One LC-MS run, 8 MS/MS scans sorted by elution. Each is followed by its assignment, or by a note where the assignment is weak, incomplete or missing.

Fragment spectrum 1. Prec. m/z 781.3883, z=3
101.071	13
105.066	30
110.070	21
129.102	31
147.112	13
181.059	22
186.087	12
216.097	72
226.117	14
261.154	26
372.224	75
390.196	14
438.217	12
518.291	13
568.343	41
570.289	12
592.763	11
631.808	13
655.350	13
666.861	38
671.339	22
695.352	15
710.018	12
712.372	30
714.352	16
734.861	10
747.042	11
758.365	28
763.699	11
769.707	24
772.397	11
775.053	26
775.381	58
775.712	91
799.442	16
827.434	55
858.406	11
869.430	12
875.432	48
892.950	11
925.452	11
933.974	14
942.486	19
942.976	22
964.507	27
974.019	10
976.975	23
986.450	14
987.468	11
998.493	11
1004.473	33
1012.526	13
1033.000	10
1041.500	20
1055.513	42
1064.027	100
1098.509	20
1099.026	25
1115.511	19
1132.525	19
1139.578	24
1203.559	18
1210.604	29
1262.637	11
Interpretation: SQN(deam)QVRIPSQAQEYGHKENK, low / SQNQ(deam)VRIPSQAQEYGHKENK, low
These differ only in where the modification sits.
Protein's organism: Homo sapiens
Observed mass: 2341.143 Da
Explained peaks under the best match: 147.112 (y1), 261.154 (y2), 390.196 (y3), 518.291 (y4), 655.350 (y5), 712.372 (y6), 875.432 (y7), 438.217 (y7^2+), 1004.473 (y8), 1132.525 (y9), 1203.559 (y10), 758.365 (y13^2+), 892.950 (y15^2+), 942.486 (y16^2+), 1064.027 (y18^2+), 216.097 (b2), 714.352 (b6), 827.434 (b7), 1139.578 (b10), 570.289 (b10^2+), 1210.604 (b11), 976.975 (b17^2+), 1041.500 (b18^2+), 1098.509 (b19^2+), 129.102 (y1-H2O), 695.352 (y6-NH3), 858.406 (y7-NH3), 986.450 (y8-H2O), 1115.511 (y9-NH3), 933.974 (y16-NH3^2+), 1055.513 (y18-NH3^2+), 1033.000 (b18-NH3^2+), 799.442 (a7), 775.381 (parent-H2O^3+), 775.712 (parent-NH3^3+), 101.071 (Q immonium), 110.070 (H immonium)

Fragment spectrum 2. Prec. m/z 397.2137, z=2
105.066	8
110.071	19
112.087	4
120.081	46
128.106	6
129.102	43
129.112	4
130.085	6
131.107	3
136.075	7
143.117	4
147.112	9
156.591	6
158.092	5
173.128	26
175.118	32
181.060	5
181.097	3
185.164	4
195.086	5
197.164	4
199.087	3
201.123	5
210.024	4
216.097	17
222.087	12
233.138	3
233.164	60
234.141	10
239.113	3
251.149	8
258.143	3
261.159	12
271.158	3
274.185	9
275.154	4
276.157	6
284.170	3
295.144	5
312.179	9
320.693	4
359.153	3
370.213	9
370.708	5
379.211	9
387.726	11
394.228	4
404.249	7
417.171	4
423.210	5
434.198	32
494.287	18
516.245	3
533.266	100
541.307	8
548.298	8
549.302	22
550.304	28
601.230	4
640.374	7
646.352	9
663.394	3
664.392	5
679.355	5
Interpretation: FIVGSDR, low
Observed mass: 792.413 Da
Explained peaks: 175.118 (y1), 434.198 (y4), 533.266 (y5), 646.352 (y6), 261.159 (b2), 158.092 (y1-NH3), 417.171 (y4-NH3), 516.245 (y5-NH3), 233.164 (a2), 359.153 (internal-VGSD), 112.087 (R-NH3 immonium), 120.081 (F immonium), 129.112 (R immonium)

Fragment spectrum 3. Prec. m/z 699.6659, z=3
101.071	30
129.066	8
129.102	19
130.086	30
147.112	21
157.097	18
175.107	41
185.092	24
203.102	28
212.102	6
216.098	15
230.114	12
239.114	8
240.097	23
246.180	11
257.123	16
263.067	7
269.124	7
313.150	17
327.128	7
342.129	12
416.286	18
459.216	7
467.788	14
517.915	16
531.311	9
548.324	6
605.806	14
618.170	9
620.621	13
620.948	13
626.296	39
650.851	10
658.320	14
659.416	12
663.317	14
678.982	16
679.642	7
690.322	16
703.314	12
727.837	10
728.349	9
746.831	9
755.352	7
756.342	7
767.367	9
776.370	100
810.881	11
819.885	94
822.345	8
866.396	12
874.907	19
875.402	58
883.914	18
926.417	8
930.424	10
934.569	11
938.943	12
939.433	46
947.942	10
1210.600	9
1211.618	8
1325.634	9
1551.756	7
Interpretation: unknown
Observed mass: 2095.976 Da

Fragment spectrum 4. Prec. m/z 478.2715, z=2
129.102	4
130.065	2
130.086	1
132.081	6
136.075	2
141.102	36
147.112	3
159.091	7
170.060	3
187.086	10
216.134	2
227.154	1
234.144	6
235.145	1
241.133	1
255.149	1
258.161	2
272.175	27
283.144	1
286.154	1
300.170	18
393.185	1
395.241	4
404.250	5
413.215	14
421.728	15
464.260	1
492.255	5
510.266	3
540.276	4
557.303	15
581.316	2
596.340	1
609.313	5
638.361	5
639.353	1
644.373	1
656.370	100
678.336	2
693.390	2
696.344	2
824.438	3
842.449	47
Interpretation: LWVH(ox)GLSK, fairly high
Modified residues: oxidation on H4
Calculated monoisotopic mass: 954.5287 Da
Error: -0.3 ppm
Observed mass: 954.528 Da
Stretches of unproven order: none
Explained peaks: 147.112 (y1), 234.144 (y2), 404.250 (y4), 557.303 (y5), 656.370 (y6), 842.449 (y7), 421.728 (y7^2+), 300.170 (b2), 609.313 (b5), 129.102 (y1-H2O), 130.086 (y1-NH3), 216.134 (y2-H2O), 540.276 (y5-NH3), 638.361 (y6-H2O), 824.438 (y7-H2O), 413.215 (y7-NH3^2+), 272.175 (a2), 581.316 (a5), 258.161 (internal-WV-CO), 286.154 (internal-WV), 159.091 (W immonium), 235.145 (y2 isotope)

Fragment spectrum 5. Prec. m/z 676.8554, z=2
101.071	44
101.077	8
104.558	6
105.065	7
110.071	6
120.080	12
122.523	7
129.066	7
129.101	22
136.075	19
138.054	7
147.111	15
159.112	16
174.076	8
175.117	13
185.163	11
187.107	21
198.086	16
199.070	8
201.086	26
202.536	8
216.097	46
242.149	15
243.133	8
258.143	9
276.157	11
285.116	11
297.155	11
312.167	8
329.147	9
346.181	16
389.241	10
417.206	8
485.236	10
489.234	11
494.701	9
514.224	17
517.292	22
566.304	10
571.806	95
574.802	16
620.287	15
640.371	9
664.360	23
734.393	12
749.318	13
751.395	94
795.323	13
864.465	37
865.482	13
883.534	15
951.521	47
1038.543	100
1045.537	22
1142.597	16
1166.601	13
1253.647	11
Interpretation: VSQSSISFQIEK, high
Modified residues: none
Calculated monoisotopic mass: 1351.6983 Da
Error: -1.5 ppm
Protein's organism: Homo sapiens
Observed mass: 1351.696 Da
Stretches of unproven order: none
Explained peaks: 147.111 (y1), 276.157 (y2), 389.241 (y3), 517.292 (y4), 664.360 (y5), 751.395 (y6), 864.465 (y7), 951.521 (y8), 1038.543 (y9), 1166.601 (y10), 1253.647 (y11), 187.107 (b2), 489.234 (b5), 129.101 (y1-H2O), 258.143 (y2-H2O), 574.802 (y10-H2O^2+), 297.155 (b3-H2O), 159.112 (a2), 198.086 (internal-SQ-H2O), 216.097 (internal-SQ), 242.149 (internal-QI), 243.133 (internal-IE), 101.071 (Q immonium), 120.080 (F immonium)

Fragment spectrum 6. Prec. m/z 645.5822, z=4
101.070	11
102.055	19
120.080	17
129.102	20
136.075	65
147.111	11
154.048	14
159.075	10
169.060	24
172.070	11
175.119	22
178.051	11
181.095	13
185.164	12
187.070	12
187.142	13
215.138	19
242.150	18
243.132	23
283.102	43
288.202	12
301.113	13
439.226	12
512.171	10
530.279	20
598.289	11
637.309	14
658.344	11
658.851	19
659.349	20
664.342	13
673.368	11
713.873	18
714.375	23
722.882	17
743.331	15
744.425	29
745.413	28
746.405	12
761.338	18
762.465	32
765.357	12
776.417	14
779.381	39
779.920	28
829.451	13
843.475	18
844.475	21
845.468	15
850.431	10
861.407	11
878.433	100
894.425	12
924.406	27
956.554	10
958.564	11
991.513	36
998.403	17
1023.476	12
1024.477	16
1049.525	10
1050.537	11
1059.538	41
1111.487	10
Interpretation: KQGGSQ(deam)SSYVLQTEELVANKQQR, low / KQ(deam)GGSQSSYVLQTEELVANKQQR, low
These differ only in where the modification sits.
Protein's organism: Homo sapiens
Observed mass: 2578.300 Da
Explained peaks under the best match: 175.119 (y1), 673.368 (y5), 744.425 (y6), 843.475 (y7), 956.554 (y8), 658.344 (y11^2+), 439.226 (y11^3+), 761.338 (b8), 924.406 (b9), 1023.476 (b10), 713.873 (y12-NH3^2+), 120.080 (b2-H2O^2+), 743.331 (b8-H2O), 101.070 (Q immonium), 102.055 (E immonium), 136.075 (Y immonium), 714.375 (y12-NH3^2+ isotope)

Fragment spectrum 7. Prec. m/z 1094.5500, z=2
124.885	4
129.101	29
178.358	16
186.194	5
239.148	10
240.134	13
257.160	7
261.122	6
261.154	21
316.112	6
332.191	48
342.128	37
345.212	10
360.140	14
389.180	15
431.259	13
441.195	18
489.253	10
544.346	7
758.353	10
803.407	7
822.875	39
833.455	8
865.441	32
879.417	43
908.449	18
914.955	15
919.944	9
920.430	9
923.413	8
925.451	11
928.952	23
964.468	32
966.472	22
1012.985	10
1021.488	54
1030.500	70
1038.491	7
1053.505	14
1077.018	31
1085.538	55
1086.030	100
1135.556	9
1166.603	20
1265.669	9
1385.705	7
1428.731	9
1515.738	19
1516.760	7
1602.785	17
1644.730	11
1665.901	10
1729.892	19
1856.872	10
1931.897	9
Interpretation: KQGGSQSSYVLQTEELVANK, carrying a sodium ion in place of a proton (+21.982 Da) at an undetermined site, fairly high
Protein's organism: Homo sapiens
Observed mass: 2187.085 Da
Explained peaks: 261.154 (y2), 332.191 (y3), 431.259 (y4), 544.346 (y5), 925.451 (y8), 1053.505 (y9), 1166.603 (y10), 1265.669 (y11), 1428.731 (y12), 1515.738 (y13), 1602.785 (y14), 1931.897 (y18), 966.472 (y18^2+), 1030.500 (y19^2+), 257.160 (b2), 923.413 (b9), 1135.556 (b11), 758.353 (b14^2+), 1644.730 (b15), 822.875 (b15^2+), 879.417 (b16^2+), 1856.872 (b17), 928.952 (b17^2+), 964.468 (b18^2+), 1021.488 (b19^2+), 129.101 (y1-H2O), 908.449 (y8-NH3), 239.148 (b2-H2O), 240.134 (b2-NH3), 919.944 (b17-H2O^2+), 920.430 (b17-NH3^2+), 1012.985 (b19-NH3^2+), 1085.538 (parent-H2O^2+), 1086.030 (parent-NH3^2+)

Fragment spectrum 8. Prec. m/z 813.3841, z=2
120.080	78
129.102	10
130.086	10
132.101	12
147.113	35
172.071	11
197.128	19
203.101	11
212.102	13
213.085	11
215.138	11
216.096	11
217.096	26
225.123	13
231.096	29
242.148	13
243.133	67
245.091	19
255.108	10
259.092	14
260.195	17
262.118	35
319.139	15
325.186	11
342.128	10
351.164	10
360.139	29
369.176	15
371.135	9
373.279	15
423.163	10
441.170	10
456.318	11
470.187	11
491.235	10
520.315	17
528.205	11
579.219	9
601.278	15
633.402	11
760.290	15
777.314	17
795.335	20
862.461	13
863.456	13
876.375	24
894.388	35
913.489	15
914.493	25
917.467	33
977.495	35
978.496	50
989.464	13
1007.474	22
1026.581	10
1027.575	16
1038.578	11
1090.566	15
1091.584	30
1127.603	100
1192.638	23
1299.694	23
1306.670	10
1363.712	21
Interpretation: QGGSQSSYVLQTEEL, fairly high
Modified residues: none
Calculated monoisotopic mass: 1624.7580 Da
Error: -2.7 ppm
Observed mass: 1624.754 Da
Stretches of unproven order: Q1-Y8, T12-E14
Explained peaks: 132.101 (y1), 491.235 (y4), 795.335 (b8), 894.388 (b9), 1007.474 (b10), 243.133 (y2-H2O), 601.278 (y5-H2O), 977.495 (y8-NH3), 441.170 (b5-NH3), 528.205 (b6-NH3), 777.314 (b8-H2O), 876.375 (b9-H2O), 989.464 (b10-H2O), 342.128 (internal-TEE-H2O), 360.139 (internal-TEE)

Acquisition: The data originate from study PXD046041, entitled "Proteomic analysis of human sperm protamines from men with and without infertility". The analysed material came from Homo sapiens. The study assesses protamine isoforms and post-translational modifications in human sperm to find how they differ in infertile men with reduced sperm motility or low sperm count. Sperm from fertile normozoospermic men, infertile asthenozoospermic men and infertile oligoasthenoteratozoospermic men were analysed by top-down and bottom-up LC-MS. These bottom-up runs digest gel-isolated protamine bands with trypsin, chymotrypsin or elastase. Proteins were proteolysed with trypsin. Tandem mass spectra were obtained on Orbitrap Fusion Lumos.